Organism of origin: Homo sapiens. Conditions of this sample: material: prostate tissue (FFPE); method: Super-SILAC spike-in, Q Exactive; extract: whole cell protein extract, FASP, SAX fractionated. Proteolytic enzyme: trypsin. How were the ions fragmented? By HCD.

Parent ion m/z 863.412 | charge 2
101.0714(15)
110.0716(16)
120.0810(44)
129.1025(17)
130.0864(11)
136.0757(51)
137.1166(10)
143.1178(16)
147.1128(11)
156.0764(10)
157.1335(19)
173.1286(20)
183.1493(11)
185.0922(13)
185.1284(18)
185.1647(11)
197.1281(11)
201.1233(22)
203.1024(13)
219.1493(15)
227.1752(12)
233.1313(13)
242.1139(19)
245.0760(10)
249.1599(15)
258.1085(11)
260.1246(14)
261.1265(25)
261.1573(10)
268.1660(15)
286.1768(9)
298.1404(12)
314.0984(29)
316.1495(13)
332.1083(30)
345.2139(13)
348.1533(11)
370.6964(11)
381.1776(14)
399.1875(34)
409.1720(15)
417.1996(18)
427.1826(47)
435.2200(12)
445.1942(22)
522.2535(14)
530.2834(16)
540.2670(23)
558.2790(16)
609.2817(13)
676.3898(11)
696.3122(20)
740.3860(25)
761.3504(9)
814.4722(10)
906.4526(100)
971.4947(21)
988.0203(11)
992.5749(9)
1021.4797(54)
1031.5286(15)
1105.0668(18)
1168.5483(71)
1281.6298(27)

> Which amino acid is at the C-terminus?
Lysine, written K.

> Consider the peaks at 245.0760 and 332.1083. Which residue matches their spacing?
The gap equals 87.0323 and corresponds to serine (S), which has a residue mass of 87.0320.

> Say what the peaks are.
imm. F at 120.0810 | y1-H2O at 129.1025 | y1-NH3 at 130.0864 | y1 at 147.1128 | internal SL-CO at 173.1286 | internal SL at 201.1233 | internal LL at 227.1752 | b2 at 245.0760 | y2 at 261.1573 | internal N(deam)SL-H2O at 298.1404 | b3-H2O at 314.0984 | internal N(deam)SL at 316.1495 | b3 at 332.1083 | a4 at 417.1996 | b4-H2O at 427.1826 | y4 at 435.2200 | b4 at 445.1942 | y5 at 522.2535 | a5 at 530.2834 | b5-H2O at 540.2670 | b5 at 558.2790 | y6 at 609.2817 | y7 at 696.3122 | y9 at 906.4526 | y10 at 1021.4797 | y11 at 1168.5483 | y12 at 1281.6298

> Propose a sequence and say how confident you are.
EN(deam)SLLFDPLSSSSSNK, 99%

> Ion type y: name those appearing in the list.
y1, y2, y4, y5, y6, y7, y9, y10, y11 and y12.

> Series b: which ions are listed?
b2, b3, b4 and b5.